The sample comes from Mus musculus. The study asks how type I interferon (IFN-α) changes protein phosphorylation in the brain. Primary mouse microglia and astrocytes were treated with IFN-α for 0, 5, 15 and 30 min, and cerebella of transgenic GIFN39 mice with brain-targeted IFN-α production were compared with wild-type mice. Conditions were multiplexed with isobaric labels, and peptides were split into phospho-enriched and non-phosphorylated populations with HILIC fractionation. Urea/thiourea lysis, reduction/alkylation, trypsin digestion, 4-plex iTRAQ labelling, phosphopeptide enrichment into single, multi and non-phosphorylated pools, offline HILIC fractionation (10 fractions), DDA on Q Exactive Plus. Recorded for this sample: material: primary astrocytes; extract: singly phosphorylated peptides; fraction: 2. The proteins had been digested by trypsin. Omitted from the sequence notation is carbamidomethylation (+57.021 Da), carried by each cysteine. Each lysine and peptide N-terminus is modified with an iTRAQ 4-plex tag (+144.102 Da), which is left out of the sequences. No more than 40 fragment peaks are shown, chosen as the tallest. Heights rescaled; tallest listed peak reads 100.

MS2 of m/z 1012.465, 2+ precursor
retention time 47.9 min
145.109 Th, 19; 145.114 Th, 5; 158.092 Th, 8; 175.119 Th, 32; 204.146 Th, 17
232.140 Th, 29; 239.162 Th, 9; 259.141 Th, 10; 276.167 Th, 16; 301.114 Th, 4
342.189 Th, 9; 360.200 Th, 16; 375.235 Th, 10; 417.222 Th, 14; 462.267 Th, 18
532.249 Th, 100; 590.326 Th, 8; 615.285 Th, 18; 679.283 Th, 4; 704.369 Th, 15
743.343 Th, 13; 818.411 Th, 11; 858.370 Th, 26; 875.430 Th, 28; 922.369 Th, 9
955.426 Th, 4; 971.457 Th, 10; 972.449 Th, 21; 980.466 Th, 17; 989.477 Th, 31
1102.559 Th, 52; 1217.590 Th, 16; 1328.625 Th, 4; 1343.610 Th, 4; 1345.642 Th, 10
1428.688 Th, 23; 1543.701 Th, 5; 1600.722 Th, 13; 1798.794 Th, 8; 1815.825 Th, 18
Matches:
1. SQGDM[Oxidation]QDLNGNNQSVTR | firm, 99%
Modified residues: oxidation on M5
Molecular formula: C75[13C]3H130N27[15N]O33S
Calculated mass: 2022.9147 Da
Intensity explained: 93%
Bonds covered: 16 of 16
Organism: Mus musculus
Precursor neutral mass: 2022.915 Da
Residues whose order the peaks leave open: none
Fragment ions:
tag ion 145.109
y1-NH3 158.092
y1 175.119
a1 204.146
b1 232.140
y2-NH3 259.141
y2 276.167
internal-QGD 301.114
b2-H2O 342.189
b2 360.200
y3 375.235
b3 417.222
y4 462.267
b4 532.249
y5 590.326
b5-CH4SO 615.285
b5 679.283
y6 704.369
b6-CH4SO 743.343
y7 818.411
b7-CH4SO 858.370
y8 875.430
b7 922.369
y9-H2O 971.457
y9-NH3 972.449
precursor-CH4SO++ 980.466
y9 989.477
y10 1102.559
y11 1217.590
y12-NH3 1328.625
y12 1345.642
y13-CH4SO 1428.688
y14-CH4SO 1543.701
y15-CH4SO 1600.722